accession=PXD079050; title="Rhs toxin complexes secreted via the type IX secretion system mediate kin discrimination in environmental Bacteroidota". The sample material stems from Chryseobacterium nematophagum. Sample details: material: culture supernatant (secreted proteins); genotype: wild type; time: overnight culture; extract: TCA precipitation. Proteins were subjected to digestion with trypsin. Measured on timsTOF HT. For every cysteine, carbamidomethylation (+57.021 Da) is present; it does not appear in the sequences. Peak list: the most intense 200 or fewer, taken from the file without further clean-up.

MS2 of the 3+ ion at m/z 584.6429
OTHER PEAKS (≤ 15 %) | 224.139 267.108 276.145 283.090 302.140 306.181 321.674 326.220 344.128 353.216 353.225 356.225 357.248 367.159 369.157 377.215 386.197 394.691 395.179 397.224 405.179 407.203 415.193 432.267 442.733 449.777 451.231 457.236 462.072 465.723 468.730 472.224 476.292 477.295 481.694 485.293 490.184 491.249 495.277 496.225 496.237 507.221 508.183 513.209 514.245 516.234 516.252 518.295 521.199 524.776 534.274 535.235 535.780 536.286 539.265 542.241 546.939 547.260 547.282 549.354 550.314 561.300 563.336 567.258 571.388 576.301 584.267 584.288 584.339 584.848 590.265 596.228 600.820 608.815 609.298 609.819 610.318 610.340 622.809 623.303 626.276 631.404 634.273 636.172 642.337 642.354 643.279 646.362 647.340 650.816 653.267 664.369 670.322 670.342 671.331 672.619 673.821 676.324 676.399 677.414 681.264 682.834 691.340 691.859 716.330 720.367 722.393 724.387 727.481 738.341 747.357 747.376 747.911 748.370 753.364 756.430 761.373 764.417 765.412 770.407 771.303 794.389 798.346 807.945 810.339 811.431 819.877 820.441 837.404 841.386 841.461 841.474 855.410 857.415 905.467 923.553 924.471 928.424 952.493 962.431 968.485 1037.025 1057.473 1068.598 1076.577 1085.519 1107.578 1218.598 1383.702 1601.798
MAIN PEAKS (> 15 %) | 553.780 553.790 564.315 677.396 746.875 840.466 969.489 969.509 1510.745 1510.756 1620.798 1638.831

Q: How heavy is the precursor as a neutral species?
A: Neutral mass: 1750.907 Da; formula: (m/z − 1.00728) × 3.

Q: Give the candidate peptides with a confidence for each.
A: IKEFQHEYIEFLR (high, 99%)

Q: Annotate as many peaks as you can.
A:
267.108 internal HE
353.216 b3-H2O
405.179 internal EFQ
518.295 b4
542.241 internal EFQH
547.282 y4-NH3
553.780 y8^2
564.315 y4
608.815 y9-H2O^2
609.298 y9-NH3^2
646.362 b5
650.816 b10-NH3^2
677.396 y5
682.834 y10-NH3^2
691.340 y10^2
746.875 y11-H2O^2
747.357 y11-NH3^2
747.376 y11-H2O^2 isotope
840.466 y6
841.474 y6 isotope
952.493 y7-NH3
969.509 y7
1510.745 y11
1620.798 y12-H2O
1638.831 y12

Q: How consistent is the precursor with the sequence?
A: The calculated m/z comes out at 584.6420, for an error of +1.5 ppm.

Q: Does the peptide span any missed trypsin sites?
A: 1, namely after K2.

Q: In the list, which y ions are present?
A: y4, y5, y6, y7, y8, y10, y11 and y12.